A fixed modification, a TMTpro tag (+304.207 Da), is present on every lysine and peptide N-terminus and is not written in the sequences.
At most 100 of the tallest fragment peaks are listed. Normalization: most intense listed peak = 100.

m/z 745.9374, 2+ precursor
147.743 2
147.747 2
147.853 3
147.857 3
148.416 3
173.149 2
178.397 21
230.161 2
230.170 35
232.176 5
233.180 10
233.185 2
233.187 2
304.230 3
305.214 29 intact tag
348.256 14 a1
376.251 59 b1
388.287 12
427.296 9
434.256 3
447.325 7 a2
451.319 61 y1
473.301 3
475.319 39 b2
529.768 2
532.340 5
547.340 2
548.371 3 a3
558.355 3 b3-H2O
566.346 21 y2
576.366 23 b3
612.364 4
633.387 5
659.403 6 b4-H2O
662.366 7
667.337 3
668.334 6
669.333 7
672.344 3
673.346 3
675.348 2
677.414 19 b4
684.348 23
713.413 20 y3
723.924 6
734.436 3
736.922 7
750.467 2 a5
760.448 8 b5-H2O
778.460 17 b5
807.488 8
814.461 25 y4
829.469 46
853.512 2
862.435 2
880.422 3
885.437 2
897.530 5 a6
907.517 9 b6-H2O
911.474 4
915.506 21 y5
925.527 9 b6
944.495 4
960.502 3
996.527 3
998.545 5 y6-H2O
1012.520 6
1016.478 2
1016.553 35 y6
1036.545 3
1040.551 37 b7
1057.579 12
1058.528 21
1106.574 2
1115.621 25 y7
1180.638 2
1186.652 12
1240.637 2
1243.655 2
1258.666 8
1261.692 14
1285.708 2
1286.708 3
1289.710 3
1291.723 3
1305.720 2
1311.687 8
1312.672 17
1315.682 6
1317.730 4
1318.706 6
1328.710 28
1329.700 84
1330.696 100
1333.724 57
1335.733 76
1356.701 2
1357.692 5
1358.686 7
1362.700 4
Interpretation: AVTTTFDK - secure
PTMs: only the fixed ones; Formula: C55[13C]14H113N11[15N]4O20; Calculated monoisotopic mass: 1489.8637 Da; Explained intensity: 39%; Bonds covered: 7 of 7; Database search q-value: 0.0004; Taxon: Saccharomyces cerevisiae; Neutral mass: 1489.860 Da; Stretches of unproven order: none

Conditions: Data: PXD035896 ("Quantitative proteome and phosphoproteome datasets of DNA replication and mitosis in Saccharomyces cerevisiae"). Organism of origin: Saccharomyces cerevisiae. Cleavage enzyme: trypsin. Fragmented by HCD.